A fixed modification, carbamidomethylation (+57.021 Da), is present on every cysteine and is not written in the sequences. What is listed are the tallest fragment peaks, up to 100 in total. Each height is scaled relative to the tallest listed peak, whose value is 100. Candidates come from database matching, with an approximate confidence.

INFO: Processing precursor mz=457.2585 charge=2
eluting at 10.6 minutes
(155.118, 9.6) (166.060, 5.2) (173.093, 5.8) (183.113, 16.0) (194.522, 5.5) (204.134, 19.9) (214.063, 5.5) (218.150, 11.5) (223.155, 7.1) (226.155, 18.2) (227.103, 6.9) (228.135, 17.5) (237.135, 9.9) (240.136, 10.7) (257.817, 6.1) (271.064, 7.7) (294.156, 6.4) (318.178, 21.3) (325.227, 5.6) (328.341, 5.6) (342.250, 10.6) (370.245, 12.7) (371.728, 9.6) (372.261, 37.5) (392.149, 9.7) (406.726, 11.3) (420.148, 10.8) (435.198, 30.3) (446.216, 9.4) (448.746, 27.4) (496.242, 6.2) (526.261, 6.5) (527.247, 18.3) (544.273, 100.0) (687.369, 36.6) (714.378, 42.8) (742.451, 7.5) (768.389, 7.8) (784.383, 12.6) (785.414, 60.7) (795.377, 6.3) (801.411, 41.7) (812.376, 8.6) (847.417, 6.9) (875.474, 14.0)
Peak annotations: 204.13 = y2 +GK, 318.18 = y3 +N, 544.27 = y5 +PE, 714.38 = y7 +GL, 785.41 = y8 +A, 370.25 = b4, 526.26 = y5-H2O, 527.25 = y5-NH3, 768.39 = y8-NH3, 183.11 = b2-NH3, 240.14 = b3-NH3, 342.25 = a4, 448.75 = parent-NH3++, 227.10 = internal-PE
Proposed sequence: KAGLPENGK (0.99)
PTMs: none | Formula: C39H68N12O13 | Mass error: -0.5 ppm | Explained intensity: 48% | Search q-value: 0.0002 | Neutral mass: 912.502 Da | Order not fixed by the main ion series: G3-L4, P5-E6, G8-K9

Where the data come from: Sample: Aquifex aeolicus. Enzyme: trypsin. Spectra from Q Exactive, fragmentation method HCD.